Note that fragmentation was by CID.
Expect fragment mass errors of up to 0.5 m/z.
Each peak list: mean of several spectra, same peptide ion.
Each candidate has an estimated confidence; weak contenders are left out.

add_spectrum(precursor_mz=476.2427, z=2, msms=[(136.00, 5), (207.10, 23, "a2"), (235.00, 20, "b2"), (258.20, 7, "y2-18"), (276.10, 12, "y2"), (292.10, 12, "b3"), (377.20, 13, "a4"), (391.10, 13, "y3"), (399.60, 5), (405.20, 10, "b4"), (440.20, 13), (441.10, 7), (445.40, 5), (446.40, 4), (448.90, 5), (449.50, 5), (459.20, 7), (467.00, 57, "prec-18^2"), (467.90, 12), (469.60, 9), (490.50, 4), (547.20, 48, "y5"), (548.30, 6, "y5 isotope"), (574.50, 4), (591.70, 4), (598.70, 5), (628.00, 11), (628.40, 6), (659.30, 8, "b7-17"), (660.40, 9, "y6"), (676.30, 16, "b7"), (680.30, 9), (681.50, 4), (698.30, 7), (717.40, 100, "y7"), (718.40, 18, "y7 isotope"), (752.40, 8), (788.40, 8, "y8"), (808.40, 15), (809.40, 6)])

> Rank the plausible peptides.
YAGLGVDEK (high, 99%)